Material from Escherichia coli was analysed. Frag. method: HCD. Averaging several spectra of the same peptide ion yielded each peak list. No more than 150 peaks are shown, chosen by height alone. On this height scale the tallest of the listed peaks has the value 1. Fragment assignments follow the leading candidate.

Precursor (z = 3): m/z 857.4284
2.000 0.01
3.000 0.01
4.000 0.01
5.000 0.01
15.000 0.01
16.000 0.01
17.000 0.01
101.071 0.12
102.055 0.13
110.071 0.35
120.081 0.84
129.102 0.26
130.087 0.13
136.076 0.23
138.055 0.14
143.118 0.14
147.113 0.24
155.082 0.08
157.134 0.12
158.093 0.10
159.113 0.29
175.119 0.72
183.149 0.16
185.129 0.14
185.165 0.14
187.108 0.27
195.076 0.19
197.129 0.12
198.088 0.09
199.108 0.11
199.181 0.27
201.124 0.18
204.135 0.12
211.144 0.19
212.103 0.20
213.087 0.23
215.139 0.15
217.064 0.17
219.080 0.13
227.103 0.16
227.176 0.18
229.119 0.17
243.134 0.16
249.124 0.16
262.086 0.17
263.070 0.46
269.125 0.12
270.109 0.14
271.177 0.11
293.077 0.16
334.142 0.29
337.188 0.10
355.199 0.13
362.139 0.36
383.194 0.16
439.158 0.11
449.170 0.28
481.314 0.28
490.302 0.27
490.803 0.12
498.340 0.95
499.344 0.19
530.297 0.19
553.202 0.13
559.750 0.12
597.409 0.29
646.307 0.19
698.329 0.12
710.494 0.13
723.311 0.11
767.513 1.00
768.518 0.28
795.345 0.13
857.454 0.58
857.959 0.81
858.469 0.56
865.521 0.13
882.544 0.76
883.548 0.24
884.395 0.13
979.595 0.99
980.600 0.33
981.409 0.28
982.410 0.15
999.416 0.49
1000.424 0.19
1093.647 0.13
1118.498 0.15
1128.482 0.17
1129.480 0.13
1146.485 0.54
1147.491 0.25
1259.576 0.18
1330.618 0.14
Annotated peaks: 175.119: y1; 498.340: y4; 597.409: y5; 710.494: y6; 767.513: y7; 882.544: y8; 979.595: y9; 490.302: y9^2+; 1093.647: y10; 334.142: b3; 698.329: b6; 884.395: b8; 999.416: b9; 1146.485: b10; 1259.576: b11; 1330.618: b12; 158.093: y1-NH3; 271.177: y2-NH3; 481.314: y4-NH3; 865.521: y8-NH3; 795.345: b7-H2O; 981.409: b9-H2O; 1128.482: b10-H2O; 102.055: a1; 249.124: a2; 1118.498: a10; 157.134: internal LA-CO; 183.149: internal PL-CO; 185.129: internal LA; 197.129: internal VP; 199.181: internal LL-CO; 211.144: internal PL; 212.103: internal NP; 213.087: internal PN(deam); 219.080: internal AM(ox); 227.176: internal LL; 262.086: internal M(ox)N; 270.109: internal PN(deam)G; 383.194: internal PN(deam)GL; 439.158: internal HDAD; 449.170: internal DADF; 110.071: imm. H; 120.081: imm. F; 490.803: y9^2+ M+1; 499.344: y4 M+1; 768.518: y7 M+1; 883.548: y8 M+1; 980.600: y9 M+1; 982.410: b9-H2O M+1; 1000.424: b9 M+1; 1129.480: b10-H2O M+1; 1147.491: b10 M+1
Sequence: EFGINHDADFLAM(ox)NPN(deam)GLVPLLR
Match probability: 0.99
Also possible: none
Formula: C115H176N30O35S
Calculated monoisotopic mass: 2569.2635 Da
Source protein: Glutathione S-transferase GstB (gstB, P0ACA7)
Protein positions: 35-57
Taxon: Escherichia coli
Residues whose order the peaks leave open: E1-G3, I4-H6, D7-A8, P20-L22